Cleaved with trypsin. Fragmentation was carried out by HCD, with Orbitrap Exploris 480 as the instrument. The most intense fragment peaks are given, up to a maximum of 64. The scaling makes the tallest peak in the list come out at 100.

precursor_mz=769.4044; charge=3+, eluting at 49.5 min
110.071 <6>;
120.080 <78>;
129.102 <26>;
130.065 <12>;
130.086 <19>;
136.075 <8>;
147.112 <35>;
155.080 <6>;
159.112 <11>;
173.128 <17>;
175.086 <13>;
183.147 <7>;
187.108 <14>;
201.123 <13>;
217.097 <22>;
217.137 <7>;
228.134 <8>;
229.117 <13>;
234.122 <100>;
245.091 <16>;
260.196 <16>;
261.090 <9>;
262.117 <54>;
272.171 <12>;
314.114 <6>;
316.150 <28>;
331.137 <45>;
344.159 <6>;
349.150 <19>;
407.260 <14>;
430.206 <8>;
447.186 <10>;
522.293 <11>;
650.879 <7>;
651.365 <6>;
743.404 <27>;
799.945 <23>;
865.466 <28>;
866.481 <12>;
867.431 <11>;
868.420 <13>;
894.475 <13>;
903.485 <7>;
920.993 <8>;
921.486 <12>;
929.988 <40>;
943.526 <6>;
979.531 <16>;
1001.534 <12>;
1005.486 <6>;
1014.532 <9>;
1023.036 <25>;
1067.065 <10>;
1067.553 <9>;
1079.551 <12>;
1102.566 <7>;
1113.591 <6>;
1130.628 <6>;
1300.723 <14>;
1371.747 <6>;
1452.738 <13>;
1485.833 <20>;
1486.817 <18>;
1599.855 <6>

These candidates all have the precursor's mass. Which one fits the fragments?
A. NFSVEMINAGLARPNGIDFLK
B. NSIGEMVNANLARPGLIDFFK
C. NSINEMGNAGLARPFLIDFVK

Candidate A: NFSVEMINAGLARPNGIDFLK.

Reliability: 99%
Annotated peaks:
y1: 147.112
y2: 260.196
y3: 407.260
y4: 522.293
y8: 903.485
y10: 1130.628
y12: 1300.723
y12++: 650.879
y13: 1371.747
y14: 1485.833
y14++: 743.404
y15++: 799.945
y16++: 865.466
y17++: 929.988
y18++: 979.531
y19++: 1023.036
b2: 262.117
b3: 349.150
y1-H2O: 129.102
y1-NH3: 130.086
y10-NH3: 1113.591
y17-H2O++: 920.993
y17-NH3++: 921.486
y19-NH3++: 1014.532
b2-NH3: 245.091
b3-H2O: 331.137
b4-H2O: 430.206
a2: 234.122
SV-CO internal: 159.112
SV internal: 187.108
VE-CO internal: 201.123
IN internal: 228.134
VE internal: 229.117
EM internal: 261.090
SVE internal: 316.150
SVEM internal: 447.186
immonium F: 120.080